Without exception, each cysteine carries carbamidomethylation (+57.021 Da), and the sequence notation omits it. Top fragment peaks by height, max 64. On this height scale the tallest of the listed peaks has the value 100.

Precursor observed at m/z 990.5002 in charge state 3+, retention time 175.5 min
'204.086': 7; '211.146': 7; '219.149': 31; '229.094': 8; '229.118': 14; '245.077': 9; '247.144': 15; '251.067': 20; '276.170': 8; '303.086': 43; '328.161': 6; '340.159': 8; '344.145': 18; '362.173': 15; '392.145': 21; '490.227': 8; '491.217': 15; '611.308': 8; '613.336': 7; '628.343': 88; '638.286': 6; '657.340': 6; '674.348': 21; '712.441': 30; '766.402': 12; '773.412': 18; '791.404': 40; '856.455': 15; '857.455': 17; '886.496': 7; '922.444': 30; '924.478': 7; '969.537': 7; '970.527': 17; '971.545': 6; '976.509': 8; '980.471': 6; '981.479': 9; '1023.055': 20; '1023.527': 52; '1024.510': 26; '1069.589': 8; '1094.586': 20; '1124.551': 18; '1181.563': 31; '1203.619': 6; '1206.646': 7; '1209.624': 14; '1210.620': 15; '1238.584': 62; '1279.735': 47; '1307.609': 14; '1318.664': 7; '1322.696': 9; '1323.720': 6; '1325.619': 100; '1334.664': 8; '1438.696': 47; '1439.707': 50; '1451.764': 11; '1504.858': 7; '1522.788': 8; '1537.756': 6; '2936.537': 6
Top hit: DIDIRKDLYAN(deam)NVLSGGTTMYPGIADR, fairly high
Molecular formula: C128H205N35O44S | Explained intensity: 51% | Cleavages seen: 16 of 26 | Observed mass: 2968.479 Da
Fragment annotation: y13 = 1325.619; y6 = 628.343; y12 = 1238.584; y14 isotope = 1439.707; y14 = 1438.696; y7 = 791.404; y11 = 1181.563; y8 = 922.444; b19^2+ = 1024.510; y10 = 1124.551; b3 = 344.145; b15-H2O^2+ = 857.455; b7 = 856.455; y13-H2O = 1307.609; b2 = 229.118; b13^2+ = 766.402; y6-NH3 = 611.308; b11 = 1318.664; b8 = 969.537; b5 = 613.336; b10 = 1203.619; y15 = 1537.756

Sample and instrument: Species sampled: Homo sapiens. Peptide fragmentation: HCD.